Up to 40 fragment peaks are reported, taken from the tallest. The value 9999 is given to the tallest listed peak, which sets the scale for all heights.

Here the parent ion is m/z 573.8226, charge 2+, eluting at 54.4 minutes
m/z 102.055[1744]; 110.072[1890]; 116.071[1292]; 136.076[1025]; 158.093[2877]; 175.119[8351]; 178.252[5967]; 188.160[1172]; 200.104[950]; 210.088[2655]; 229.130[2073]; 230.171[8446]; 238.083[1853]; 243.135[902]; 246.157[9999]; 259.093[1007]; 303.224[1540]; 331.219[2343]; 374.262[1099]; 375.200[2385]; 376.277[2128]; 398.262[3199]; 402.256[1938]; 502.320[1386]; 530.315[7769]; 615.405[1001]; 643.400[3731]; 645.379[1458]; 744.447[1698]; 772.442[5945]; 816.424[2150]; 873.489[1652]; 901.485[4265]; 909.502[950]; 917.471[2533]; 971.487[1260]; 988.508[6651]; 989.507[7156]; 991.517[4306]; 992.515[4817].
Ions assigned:
y1: 175.119
y2: 246.157
y3: 375.200
y7: 816.424
b1: 331.219
b2: 402.256
b3: 530.315
b4: 643.400
b5: 772.442
b6: 901.485
y1-NH3: 158.093
y2-NH3: 229.130
a1: 303.224
a2: 374.262
a3: 502.320
a4: 615.405
a5: 744.447
a6: 873.489
internal-AQ: 200.104
internal-LE: 243.135
internal-EE: 259.093
imm. E: 102.055
whole tag: 230.171
Putative peptide: [TMT6plex]-TAQLEEAR (confidence 0.99)
Precursor error: +5.5 ppm; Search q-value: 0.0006; From protein: DUF881 domain-containing protein (Dhaf_0148, B8FZD3); Position in protein: 67-74; Protein's organism: Desulfitobacterium hafniense

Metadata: Source species: Desulfitobacterium hafniense DCB-2. Experimental condition: strain: DCB-2; material: cells; extract: OFF-Gel peptide fraction; fraction: 02. Protein cleavage by trypsin. Fragmentation: HCD; instrument: Orbitrap Fusion Lumos.